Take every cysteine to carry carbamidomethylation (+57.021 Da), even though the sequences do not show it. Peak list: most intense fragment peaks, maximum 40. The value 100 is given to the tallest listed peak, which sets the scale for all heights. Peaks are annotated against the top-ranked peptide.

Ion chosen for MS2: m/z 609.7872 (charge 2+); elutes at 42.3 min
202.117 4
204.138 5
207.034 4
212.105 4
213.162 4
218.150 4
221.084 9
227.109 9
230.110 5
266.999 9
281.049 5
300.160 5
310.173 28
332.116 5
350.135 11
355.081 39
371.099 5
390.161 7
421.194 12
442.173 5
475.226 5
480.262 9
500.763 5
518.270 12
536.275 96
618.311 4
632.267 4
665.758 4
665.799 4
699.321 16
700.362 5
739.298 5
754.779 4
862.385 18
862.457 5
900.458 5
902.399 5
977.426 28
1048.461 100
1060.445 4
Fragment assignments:
- y2, 310.173
- y4, 536.275
- y5, 699.321
- y6, 862.385
- y7, 977.426
- y8, 1048.461
- y4-18, 518.270
- int ADY, 350.135
- int YPE, 390.161
ID: AVADYYPEYK
Confidence: confident
Modifications: none | Error: -0.5 ppm | Share of listed intensity explained: 61% | Bond coverage: 6 of 9 | Precursor neutral mass: 1217.560 Da | Residues the ladder does not order: A1-V2, P7-E8, Y9-K10

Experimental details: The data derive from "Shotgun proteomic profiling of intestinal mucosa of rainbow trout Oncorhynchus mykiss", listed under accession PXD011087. Biological source: Oncorhynchus mykiss. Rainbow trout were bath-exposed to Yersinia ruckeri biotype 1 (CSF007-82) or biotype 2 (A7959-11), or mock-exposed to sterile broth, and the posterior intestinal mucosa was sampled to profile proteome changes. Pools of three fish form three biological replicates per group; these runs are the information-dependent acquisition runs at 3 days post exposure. Conditions of this sample: material: posterior intestinal mucosa; treatment: Yersinia ruckeri biotype 2 (A7959-11) bath exposure; time: 3 days post exposure; extract: FASP tryptic digest. Enzyme: trypsin. Acquisition instrument: TripleTOF 5600.